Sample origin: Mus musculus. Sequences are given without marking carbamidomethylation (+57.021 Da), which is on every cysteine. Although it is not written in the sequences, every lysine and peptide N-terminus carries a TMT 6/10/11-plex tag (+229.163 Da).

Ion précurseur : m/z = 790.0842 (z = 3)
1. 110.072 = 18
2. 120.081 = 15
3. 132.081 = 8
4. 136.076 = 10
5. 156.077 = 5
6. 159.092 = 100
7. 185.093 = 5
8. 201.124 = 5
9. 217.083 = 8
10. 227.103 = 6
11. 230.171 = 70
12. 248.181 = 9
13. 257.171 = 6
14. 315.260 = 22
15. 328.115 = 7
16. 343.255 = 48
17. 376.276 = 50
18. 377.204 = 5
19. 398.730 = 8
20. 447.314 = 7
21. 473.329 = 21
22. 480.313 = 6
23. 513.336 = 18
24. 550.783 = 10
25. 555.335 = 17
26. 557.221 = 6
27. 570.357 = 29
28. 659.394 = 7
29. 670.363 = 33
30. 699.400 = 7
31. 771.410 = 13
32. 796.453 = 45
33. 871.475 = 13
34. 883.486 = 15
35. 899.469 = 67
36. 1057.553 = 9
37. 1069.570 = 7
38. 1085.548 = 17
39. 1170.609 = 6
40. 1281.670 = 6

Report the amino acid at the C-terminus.
That is lysine (K).

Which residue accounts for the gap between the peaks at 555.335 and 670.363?
The gap is 115.028, which matches asparagine (N) with deamidation, residue mass 115.027.

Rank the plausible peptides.
IPN[+0.9840]N[+0.9840]TQWITWSPEGHK
Probability correct: 99%

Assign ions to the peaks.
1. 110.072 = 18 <immonium H>
2. 120.081 = 15 <unassigned>
3. 132.081 = 8 <unassigned>
4. 136.076 = 10 <unassigned>
5. 156.077 = 5 <unassigned>
6. 159.092 = 100 <immonium W>
7. 185.093 = 5 <SP internal>
8. 201.124 = 5 <unassigned>
9. 217.083 = 8 <N[+0.9840]T internal>
10. 227.103 = 6 <PE internal>
11. 230.171 = 70 <whole tag>
12. 248.181 = 9 <unassigned>
13. 257.171 = 6 <y2++>
14. 315.260 = 22 <a1>
15. 328.115 = 7 <PN[+0.9840]N[+0.9840] internal>
16. 343.255 = 48 <b1>
17. 376.276 = 50 <y1>
18. 377.204 = 5 <unassigned>
19. 398.730 = 8 <y5++>
20. 447.314 = 7 <unassigned>
21. 473.329 = 21 <unassigned>
22. 480.313 = 6 <unassigned>
23. 513.336 = 18 <y2>
24. 550.783 = 10 <unassigned>
25. 555.335 = 17 <b3>
26. 557.221 = 6 <PN[+0.9840]N[+0.9840]TQ internal>
27. 570.357 = 29 <y3>
28. 659.394 = 7 <unassigned>
29. 670.363 = 33 <b4>
30. 699.400 = 7 <y4>
31. 771.410 = 13 <b5>
32. 796.453 = 45 <y5>
33. 871.475 = 13 <a6>
34. 883.486 = 15 <y6>
35. 899.469 = 67 <b6>
36. 1057.553 = 9 <a7>
37. 1069.570 = 7 <y7>
38. 1085.548 = 17 <b7>
39. 1170.609 = 6 <y8>
40. 1281.670 = 6 <b9-H2O>

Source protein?
Dipeptidyl peptidase 4 (Dpp4, P28843), residues 142 to 157.

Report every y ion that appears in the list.
y1, y2, y3, y4, y5, y6, y7 and y8.